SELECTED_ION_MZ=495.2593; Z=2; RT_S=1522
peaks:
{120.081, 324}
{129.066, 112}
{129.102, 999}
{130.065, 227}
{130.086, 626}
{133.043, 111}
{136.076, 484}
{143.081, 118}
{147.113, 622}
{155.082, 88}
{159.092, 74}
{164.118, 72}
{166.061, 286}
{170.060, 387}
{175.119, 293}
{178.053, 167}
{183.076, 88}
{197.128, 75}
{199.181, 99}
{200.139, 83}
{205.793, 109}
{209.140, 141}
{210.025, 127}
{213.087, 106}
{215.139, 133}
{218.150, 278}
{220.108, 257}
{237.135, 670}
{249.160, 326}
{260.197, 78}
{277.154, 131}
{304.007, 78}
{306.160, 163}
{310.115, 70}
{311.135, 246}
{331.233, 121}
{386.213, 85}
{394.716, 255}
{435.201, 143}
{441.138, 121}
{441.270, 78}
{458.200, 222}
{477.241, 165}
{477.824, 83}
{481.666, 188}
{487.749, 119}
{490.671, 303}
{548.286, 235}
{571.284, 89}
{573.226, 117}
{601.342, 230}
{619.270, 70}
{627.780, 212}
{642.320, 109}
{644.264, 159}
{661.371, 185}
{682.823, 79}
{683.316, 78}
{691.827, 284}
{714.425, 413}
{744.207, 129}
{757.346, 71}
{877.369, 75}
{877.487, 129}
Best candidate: EAQLLEMR (prob. 90%)
Mods: none
Molecular formula: C41H72N12O14S
Calculated monoisotopic mass: 988.5012 Da
Error: +2.9 ppm
Backbone bonds with an ion: 5 of 7
Protein: Kinesin-like protein KIF13B (KIF13B, Q9NQT8)
Residues: 1127-1134
Order not shown by the fragments: E1-Q3
Interpreted peaks: 175.119 (y1); 311.135 (b3-H2O); 548.286 (y4); 661.371 (y5); 306.160 (y2); 435.201 (y3); 183.076 (b2-H2O); 386.213 (y6-H2O^2+)

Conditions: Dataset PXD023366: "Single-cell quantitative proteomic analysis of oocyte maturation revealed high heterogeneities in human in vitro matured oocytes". Sample organism: Homo sapiens. The sample: material: oocyte (single cell); time: germinal vesicle stage; treatment: none (immature). Digested with trypsin. MS/MS on Q Exactive HF, fragmentation by HCD.